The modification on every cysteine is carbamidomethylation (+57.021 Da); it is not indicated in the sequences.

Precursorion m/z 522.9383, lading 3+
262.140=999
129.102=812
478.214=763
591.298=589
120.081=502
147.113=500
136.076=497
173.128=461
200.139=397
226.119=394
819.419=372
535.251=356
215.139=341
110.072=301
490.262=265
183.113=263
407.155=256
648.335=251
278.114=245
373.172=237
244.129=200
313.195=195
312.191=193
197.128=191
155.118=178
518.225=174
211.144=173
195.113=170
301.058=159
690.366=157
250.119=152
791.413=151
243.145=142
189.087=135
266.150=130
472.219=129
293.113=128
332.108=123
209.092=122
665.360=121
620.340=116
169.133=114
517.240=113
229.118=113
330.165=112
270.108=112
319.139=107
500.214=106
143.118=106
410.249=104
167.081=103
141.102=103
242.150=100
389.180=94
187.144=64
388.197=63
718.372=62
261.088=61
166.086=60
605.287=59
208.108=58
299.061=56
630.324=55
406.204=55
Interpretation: KNYEIQTVLSEDK 99%
Mods: none; Molecular formula: C68H111N17O25; Monoisotopic mass: 1565.7937 Da; Error: -0.4 ppm; Bonds covered: 10 of 12; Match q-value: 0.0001; Measured neutral mass: 1565.793 Da
Marked peaks: 129.102 -> y1-H2O, 136.076 -> immonium Y, 147.113 -> y1, 226.119 -> b2-NH3, 242.150 -> int. IQ, 243.145 -> b2, 244.129 -> y2-H2O, 250.119 -> int. NY-CO, 262.140 -> y2, 278.114 -> int. NY, 293.113 -> int. YE, 330.165 -> int. LSE, 332.108 -> int. SED, 373.172 -> y3-H2O, 388.197 -> b3-H2O, 389.180 -> b3-NH3, 406.204 -> b3, 407.155 -> int. NYE, 478.214 -> y4, 517.240 -> b4-H2O, 518.225 -> b4-NH3, 535.251 -> b4, 591.298 -> y5, 620.340 -> a5, 630.324 -> b5-H2O, 648.335 -> b5, 690.366 -> y6, 791.413 -> y7

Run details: The sample analysed here came from Saccharomyces cerevisiae. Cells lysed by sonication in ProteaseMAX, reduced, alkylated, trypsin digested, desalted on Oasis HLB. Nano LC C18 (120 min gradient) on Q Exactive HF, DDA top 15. Protease: trypsin. Acquisition was done on Q Exactive HF.